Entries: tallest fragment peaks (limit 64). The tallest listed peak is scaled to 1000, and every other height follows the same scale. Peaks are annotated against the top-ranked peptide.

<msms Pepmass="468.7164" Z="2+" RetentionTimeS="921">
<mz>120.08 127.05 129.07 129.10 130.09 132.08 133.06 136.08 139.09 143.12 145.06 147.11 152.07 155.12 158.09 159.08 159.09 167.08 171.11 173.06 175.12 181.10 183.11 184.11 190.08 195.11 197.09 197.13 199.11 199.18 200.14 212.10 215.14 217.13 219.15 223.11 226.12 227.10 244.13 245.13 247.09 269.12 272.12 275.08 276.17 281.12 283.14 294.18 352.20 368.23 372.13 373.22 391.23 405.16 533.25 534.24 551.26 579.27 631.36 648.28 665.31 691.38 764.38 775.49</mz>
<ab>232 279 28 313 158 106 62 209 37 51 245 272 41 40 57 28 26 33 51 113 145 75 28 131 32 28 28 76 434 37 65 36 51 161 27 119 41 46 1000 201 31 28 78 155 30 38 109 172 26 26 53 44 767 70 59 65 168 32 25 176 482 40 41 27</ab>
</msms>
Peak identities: 147.11 y1; 294.18 y2; 391.23 y3; 551.26 y4; 665.31 y5; 764.38 y6; 173.06 b1; 272.12 b2; 129.10 y1-H2O; 130.09 y1-NH3; 276.17 y2-H2O; 373.22 y3-H2O; 533.25 y4-H2O; 534.24 y4-NH3; 648.28 y5-NH3; 145.06 a1; 244.13 a2; 217.13 internal-PF-CO; 245.13 internal-PF; 247.09 internal-NC[Carbamidomethyl]-CO; 275.08 internal-NC[Carbamidomethyl]; 372.13 internal-NC[Carbamidomethyl]P; 405.16 internal-C[Carbamidomethyl]PF; 120.08 immonium F
First choice: [Carbamidomethyl]-DVNC[Carbamidomethyl]PFK (prob. 75%) or D[Carbamidomethyl]VNC[Carbamidomethyl]PFK (prob. 15%)
Protein: RNA transcription, translation and transport factor protein (RTRAF, Q9Y224)
Location: 66-72
Organism: Homo sapiens
Measured neutral mass: 935.418 Da

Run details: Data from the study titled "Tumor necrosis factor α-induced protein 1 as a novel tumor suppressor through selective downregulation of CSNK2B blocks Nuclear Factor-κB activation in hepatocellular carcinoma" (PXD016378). The sample under study is from Homo sapiens. Conditions of this sample: strain: MHCC97H; material: cells; genotype: overexpression of Myc-tagged TNFAIP1; treatment: anti-Myc co-immunoprecipitation; extract: anti-Myc pull-down, in-gel tryptic digest. Proteolytic enzyme: trypsin. Instrument: Q Exactive HF-X (fragmentation by HCD).